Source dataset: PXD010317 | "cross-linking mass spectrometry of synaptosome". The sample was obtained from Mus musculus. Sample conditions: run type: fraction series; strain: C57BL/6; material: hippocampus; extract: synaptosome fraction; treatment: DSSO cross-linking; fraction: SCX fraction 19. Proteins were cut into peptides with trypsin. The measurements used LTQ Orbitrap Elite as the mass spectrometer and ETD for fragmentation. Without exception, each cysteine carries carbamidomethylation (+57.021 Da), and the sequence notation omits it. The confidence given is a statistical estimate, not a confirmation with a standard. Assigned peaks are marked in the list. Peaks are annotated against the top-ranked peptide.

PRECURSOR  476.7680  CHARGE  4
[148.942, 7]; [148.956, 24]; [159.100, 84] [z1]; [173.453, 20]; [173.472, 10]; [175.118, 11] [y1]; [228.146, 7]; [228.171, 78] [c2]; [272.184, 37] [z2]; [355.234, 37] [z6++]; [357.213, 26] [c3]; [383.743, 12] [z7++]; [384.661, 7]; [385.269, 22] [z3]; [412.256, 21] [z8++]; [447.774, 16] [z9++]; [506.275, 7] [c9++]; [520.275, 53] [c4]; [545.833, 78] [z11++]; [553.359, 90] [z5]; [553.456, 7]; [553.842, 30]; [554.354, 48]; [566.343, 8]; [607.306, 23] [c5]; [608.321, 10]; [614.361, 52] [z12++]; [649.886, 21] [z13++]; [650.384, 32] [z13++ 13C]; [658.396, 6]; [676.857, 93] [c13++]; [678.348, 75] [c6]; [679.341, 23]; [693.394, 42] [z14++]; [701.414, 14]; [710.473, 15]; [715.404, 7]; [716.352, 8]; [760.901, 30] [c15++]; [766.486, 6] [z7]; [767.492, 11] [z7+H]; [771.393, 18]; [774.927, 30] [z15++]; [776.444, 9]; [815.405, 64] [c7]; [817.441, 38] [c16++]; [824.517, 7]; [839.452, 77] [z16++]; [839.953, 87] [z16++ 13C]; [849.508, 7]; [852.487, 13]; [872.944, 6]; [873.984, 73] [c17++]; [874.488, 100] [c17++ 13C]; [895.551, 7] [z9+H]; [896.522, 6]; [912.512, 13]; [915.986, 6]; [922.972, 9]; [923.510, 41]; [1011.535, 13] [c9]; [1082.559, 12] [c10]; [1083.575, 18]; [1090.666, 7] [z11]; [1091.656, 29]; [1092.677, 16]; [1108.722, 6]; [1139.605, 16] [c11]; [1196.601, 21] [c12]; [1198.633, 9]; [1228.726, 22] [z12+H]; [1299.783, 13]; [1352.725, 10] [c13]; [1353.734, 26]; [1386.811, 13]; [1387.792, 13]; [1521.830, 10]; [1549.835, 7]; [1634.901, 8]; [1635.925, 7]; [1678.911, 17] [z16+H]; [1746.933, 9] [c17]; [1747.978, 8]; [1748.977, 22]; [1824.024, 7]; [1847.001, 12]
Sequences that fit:
#1 LPEYSAHVPAGGRAPLLR - almost certain, 99%
Modifications: none; Calculated monoisotopic mass: 1903.0428 Da; Precursor error: +0.0 ppm; Share of listed intensity explained: 72%; Bonds covered: 14 of 17; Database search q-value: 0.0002; Measured neutral mass: 1903.043 Da; Stretches of unproven order: L1-P2, V8-P9, A14-P15